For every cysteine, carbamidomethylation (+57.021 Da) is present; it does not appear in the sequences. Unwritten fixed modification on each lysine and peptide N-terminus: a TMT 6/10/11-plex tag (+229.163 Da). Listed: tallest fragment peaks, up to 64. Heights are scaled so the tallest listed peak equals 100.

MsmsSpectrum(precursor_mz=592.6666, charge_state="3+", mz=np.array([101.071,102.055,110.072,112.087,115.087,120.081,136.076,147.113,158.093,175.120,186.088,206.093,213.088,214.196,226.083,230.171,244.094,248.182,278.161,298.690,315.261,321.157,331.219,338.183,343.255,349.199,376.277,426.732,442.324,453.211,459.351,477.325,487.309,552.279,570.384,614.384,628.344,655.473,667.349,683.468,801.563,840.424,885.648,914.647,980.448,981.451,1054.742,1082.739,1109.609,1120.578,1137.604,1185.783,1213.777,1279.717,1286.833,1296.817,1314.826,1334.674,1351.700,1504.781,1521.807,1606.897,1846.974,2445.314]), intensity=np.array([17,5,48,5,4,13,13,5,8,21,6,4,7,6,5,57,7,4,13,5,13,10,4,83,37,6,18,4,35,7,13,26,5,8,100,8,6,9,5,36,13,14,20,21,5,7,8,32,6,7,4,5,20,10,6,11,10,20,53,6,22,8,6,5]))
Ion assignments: 101.071 imm(Q); 102.055 imm(E); 112.087 imm(R-NH3); 136.076 imm(Y); 158.093 y(1)-NH3; 175.120 y(1); 230.171 whole tag; 315.261 a(1); 321.157 y(2)-NH3; 338.183 y(2); 343.255 b(1); 442.324 b(2); 453.211 y(3); 552.279 y(4); 570.384 b(3); 655.473 a(4); 683.468 b(4); 980.448 y(8); 1334.674 y(11)
Top hit: IVQLLGQNEVDYR
Match probability: 0.99
Modifications: only the fixed ones | Monoisotopic mass: 1774.9780 Da | Backbone bonds with an ion: 9 of 12 | Taxon: Homo sapiens | Neutral mass: 1774.978 Da

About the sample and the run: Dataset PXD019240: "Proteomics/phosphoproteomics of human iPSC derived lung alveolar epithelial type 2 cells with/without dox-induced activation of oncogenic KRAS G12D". Species of origin: Homo sapiens. Recorded for this sample: strain: iPSC line with NKX2-1 GFP and SFTPC tdTomato reporters; material: iPSC-derived alveolar epithelial type 2 cells; genotype: doxycycline-inducible KRAS G12D in AAVS1; extract: whole proteome; tmt mix: doxycycline vs vehicle. Digestion was done with trypsin. Mass spectrometer used: Q Exactive HF-X. Charge deconvolution was applied to those fragments whose charge was readable.